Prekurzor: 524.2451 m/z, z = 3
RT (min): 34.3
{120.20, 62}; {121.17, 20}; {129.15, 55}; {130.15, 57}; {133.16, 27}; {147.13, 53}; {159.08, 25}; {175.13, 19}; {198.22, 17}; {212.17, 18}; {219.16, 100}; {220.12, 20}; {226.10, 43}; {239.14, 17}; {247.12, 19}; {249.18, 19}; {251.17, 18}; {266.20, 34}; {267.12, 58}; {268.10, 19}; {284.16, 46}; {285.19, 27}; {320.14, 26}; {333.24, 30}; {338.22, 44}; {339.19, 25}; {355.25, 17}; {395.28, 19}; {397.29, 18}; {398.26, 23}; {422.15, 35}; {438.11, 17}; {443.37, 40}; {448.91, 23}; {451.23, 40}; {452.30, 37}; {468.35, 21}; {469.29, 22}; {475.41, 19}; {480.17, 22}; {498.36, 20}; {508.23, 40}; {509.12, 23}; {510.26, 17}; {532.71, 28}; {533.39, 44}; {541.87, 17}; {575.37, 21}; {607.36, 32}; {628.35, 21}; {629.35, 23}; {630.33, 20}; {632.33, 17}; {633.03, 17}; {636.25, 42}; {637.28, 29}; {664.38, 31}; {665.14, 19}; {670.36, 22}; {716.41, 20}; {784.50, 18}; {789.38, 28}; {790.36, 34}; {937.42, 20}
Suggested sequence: HEALGQFC[Carbamidomethyl]C[Carbamidomethyl]ALHK
Est. probability: 99%
Modified residues: carbamidomethylation on C8 and carbamidomethylation on C9
Mass error: -2.9 ppm
Backbone bonds with an ion: 9 of 12
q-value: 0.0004
Taxon: Homo sapiens
Termini: one end was not made by the enzyme
Order taken from the database: H1-E2, F7-C8, C9-A10
Fragment annotation: 120.20 [Imm-F], 129.15 [y1-H2O], 147.13 [y1], 226.10 [b4^2], 239.14 [a2], 249.18 [b2-H2O], 266.20 [y2-H2O], 267.12 [b2], 284.16 [y2], 320.14 [b3-H2O], 338.22 [b3], 397.29 [y3], 451.23 [b4], 468.35 [y4 or y7^2], 508.23 [b5], 532.71 [y8^2], 628.35 [y5], 636.25 [b6]

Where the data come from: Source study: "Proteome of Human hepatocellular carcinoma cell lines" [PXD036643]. Source organism: Homo sapiens. The sample: run type: fraction series; strain: HCCLM3; material: cultured cells; health: hepatocellular carcinoma; medium: DMEM with 10% fetal bovine serum; extract: whole-cell lysate tryptic peptides, high-pH reversed-phase fractionated; fraction: 5. The sample was digested using trypsin. Acquisition details: instrument Q Exactive HF, fragmentation HCD. Fragment masses are of low resolution, good to about 0.5 m/z.